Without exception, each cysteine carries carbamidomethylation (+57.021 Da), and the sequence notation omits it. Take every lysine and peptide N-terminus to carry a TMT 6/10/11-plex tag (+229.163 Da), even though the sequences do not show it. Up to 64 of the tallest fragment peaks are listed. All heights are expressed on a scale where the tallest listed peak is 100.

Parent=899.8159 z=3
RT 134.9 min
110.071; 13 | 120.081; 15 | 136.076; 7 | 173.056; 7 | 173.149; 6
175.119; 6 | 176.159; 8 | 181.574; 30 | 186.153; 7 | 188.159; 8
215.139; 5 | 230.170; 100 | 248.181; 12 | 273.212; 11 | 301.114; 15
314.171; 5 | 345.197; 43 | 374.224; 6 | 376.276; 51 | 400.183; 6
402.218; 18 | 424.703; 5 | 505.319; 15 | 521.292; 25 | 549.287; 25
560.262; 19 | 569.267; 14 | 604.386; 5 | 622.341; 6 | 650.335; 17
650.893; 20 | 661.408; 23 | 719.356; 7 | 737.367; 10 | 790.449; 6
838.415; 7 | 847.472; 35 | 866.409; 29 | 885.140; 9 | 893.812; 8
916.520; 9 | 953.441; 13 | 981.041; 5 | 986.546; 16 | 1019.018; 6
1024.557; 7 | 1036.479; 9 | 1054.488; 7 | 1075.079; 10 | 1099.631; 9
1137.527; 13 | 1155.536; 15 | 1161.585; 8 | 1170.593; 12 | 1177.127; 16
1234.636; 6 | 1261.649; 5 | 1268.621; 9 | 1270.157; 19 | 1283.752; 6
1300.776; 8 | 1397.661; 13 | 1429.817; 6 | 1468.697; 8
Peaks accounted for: 376.28 y1 +K | 505.32 y2 +E | 604.39 y3 +V | 661.41 y4 +G | 790.45 y5 +E | 847.47 y6 +G | 1300.78 y10 | 650.89 y10++ | 1429.82 y11 +E | 916.52 y15++ | 981.04 y16++ +E | 1024.56 y17++ +S | 1075.08 y18++ +T | 1177.13 y20++ +GF | 345.20 b1 +D | 402.22 b2 +G | 549.29 b3 +F | 650.34 b4 +T | 737.37 b5 +S | 866.41 b6 +E | 953.44 b7 +S | 1054.49 b8 +T | 1155.54 b9 +T | 1268.62 b10 +L | 1397.66 b11 +E | 1468.70 b12 +A | 1019.02 b17++ | 1161.59 b20++ +GVE | 986.55 y7-NH3 | 1099.63 y8-NH3 | 1283.75 y10-NH3 | 719.36 b5-H2O | 1036.48 b8-H2O | 1137.53 b9-H2O | 374.22 a2 | 521.29 a3 | 622.34 a4 | 838.42 a6 | 893.81 prec-H2O+++ | 215.14 int TL | 314.17 int LEA | 120.08 immonium F | 230.17 intact tag
Best hit: DGFTSESTTLEALLRGEGVEK, 99%
Modifications: only the fixed ones; Mass error: -0.6 ppm; Share of listed intensity explained: 75%; Bonds covered: 18 of 20; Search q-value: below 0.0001; Protein match: Zinc finger protein DPF3 (Dpf3, P58269); Location: 109-129; Species: Mus musculus; Residues the ladder does not order: L13-R15

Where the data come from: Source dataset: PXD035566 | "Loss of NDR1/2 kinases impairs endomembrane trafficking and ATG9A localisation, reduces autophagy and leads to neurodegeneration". The specimen is from Mus musculus. Sample details: strain: C57BL/6J background; material: hippocampus; time: postnatal day 20; extract: total proteome (phospho-enrichment flow-through), high-pH reversed-phase fraction; tmt mix: 5 control and 5 Ndr1/2 double knockout hippocampi; fraction: high-pH fraction 4. Proteolysis: trypsin. The measurements used Orbitrap Eclipse as the mass spectrometer and HCD for fragmentation.